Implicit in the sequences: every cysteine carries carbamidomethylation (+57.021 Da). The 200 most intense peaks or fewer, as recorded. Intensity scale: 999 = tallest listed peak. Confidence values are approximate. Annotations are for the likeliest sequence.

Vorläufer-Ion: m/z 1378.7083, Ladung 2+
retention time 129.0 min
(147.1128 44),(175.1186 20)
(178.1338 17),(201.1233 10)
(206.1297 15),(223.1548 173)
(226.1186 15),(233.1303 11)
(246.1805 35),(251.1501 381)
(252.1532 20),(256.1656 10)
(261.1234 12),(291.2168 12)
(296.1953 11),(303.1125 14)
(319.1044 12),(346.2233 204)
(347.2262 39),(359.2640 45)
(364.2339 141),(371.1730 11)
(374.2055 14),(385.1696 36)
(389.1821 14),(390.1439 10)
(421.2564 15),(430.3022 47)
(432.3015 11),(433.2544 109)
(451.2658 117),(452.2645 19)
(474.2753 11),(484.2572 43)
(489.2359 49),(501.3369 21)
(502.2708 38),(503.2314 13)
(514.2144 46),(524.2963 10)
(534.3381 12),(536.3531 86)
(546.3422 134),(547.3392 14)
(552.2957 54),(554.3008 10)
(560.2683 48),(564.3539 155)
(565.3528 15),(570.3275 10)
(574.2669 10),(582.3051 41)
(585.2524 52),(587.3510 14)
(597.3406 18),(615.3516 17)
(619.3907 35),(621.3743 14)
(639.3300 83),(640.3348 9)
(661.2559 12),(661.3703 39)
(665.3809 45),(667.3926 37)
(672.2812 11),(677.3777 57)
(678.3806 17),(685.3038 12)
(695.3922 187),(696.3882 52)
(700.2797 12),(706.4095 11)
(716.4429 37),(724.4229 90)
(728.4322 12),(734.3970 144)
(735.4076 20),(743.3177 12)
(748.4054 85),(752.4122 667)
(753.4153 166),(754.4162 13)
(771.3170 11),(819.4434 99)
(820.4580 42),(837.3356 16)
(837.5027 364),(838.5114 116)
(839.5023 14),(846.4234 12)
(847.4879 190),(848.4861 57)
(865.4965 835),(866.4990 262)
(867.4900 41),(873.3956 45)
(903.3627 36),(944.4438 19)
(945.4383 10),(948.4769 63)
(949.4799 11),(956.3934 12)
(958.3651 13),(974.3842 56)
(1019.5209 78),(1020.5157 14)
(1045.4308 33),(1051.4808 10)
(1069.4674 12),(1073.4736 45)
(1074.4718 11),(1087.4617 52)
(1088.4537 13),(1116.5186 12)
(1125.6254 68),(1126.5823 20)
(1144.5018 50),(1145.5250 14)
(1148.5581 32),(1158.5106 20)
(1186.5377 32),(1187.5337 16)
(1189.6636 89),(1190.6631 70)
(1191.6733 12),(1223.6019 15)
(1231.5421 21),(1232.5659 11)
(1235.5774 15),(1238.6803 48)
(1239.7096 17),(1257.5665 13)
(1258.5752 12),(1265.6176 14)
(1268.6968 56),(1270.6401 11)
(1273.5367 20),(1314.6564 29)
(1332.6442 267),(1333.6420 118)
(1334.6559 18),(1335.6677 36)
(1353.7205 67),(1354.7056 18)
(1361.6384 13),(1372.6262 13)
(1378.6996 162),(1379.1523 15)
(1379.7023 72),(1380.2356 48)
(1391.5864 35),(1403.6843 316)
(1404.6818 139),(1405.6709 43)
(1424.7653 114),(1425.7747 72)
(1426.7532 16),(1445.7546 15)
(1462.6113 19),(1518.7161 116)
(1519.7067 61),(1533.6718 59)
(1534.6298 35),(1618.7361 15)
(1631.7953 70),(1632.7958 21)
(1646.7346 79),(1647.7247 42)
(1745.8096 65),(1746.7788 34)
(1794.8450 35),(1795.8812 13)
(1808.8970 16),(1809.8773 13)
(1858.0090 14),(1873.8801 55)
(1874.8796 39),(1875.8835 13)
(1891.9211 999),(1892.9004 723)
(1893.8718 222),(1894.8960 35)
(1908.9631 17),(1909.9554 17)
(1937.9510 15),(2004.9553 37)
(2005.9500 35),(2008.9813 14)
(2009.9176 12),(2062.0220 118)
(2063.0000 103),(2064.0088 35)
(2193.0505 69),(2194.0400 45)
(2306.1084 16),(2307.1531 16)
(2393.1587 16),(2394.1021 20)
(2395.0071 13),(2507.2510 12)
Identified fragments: 147.1128 -> y(1)+ +K; 246.1805 -> y(2)+ +V; 359.2640 -> y(3)+ +L; 430.3022 -> y(4)+ +A; 501.3369 -> y(5)+ +A; 661.3703 -> y(6)+ +C; 748.4054 -> y(7)+ +S; 819.4434 -> y(8)+ +A; 948.4769 -> y(9)+ +E; 1019.5209 -> y(10)+ +A; 1148.5581 -> y(11)+ +E; 1235.5774 -> y(12)+ +S; 1332.6442 -> y(13)+ +P; 1403.6843 -> y(14)+ +A; 1518.7161 -> y(15)+ +D; 1631.7953 -> y(16)+ +L; 1794.8450 -> y(17)+ +Y; 1891.9211 -> y(18)+ +P; 2062.0220 -> y(20)+ +GI; 2193.0505 -> y(21)+ +M; 2306.1084 -> y(22)+ +L; 2393.1587 -> y(23)+ +S; 251.1501 -> b(2)+ +HL; 364.2339 -> b(3)+ +L; 451.2658 -> b(4)+ +S; 564.3539 -> b(5)+ +L; 695.3922 -> b(6)+ +M; 752.4122 -> b(7)+ +G; 865.4965 -> b(8)+ +I; 1125.6254 -> b(10)+ +PY; 1238.6803 -> b(11)+ +L; 1353.7205 -> b(12)+ +D; 1424.7653 -> b(13)+ +A; 1808.8970 -> b(17)+; 1937.9510 -> b(18)+ +E; 2008.9813 -> b(19)+ +A; 1314.6564 -> y(13)-H2O+; 1873.8801 -> y(18)-H2O+; 346.2233 -> b(3)-H2O+; 433.2544 -> b(4)-H2O+; 546.3422 -> b(5)-H2O+; 677.3777 -> b(6)-H2O+; 734.3970 -> b(7)-H2O+; 847.4879 -> b(8)-H2O+; 223.1548 -> a(2)+; 536.3531 -> a(5)+; 667.3926 -> a(6)+; 837.5027 -> a(8)+; 1378.6996 -> p++; 201.1233 -> int LS; 233.1303 -> int PY-CO; 256.1656 -> int AAL; 261.1234 -> int PY; 303.1125 -> int CAA; 319.1044 -> int ASC; 374.2055 -> int IPY; 385.1696 -> int APSE; 389.1821 -> int SLMG; 390.1439 -> int ASCA; 489.2359 -> int PYLD; 514.2144 -> int PSEAE; 560.2683 -> int PYLDA; 585.2524 -> int PSEAEA; 252.1532 -> b(2)+ M+1; 347.2262 -> b(3)-H2O+ M+1; 565.3528 -> b(5)+ M+1; 678.3806 -> b(6)-H2O+ M+1; 753.4153 -> b(7)+ M+1; 754.4162 -> b(7)+ M+2; 838.5114 -> a(8)+ M+1; 848.4861 -> b(8)-H2O+ M+1; 866.4990 -> b(8)+ M+1; 949.4799 -> y(9)+ M+1; 1020.5157 -> y(10)+ M+1; 1333.6420 -> y(13)+ M+1; 1334.6559 -> y(13)+ M+2; 1404.6818 -> y(14)+ M+1; 1425.7747 -> b(13)+ M+1; 1519.7067 -> y(15)+ M+1; 1632.7958 -> y(16)+ M+1; 1874.8796 -> y(18)-H2O+ M+1; 1875.8835 -> y(18)-H2O+ M+2; 2194.0400 -> y(21)+ M+1
Top candidate: HLLSLMGIPYLDAPSEAEASCAALVK - 0.99
Modifications: only the fixed ones
Formula: C122H198N30O38S2
Precursor mass error: +3.5 ppm
Bond coverage: 24 of 25
Protein's organism: Homo sapiens
Stretches of unproven order: H1-L2

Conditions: The sample was taken from Homo sapiens. The study asks how loss of the E3 ubiquitin ligase TRAF7, mutated in meningioma, rewires the proteome of primary meningeal cells. These shotgun proteome runs likely compare TRAF7 knockdown (shTRAF7) with GFP control knockdown (shGFP), in triplicate. Sample details: material: primary meningeal cells; extract: tryptic digest, total proteome. Cleaved with trypsin. For these measurements the instrument was Q Exactive HF.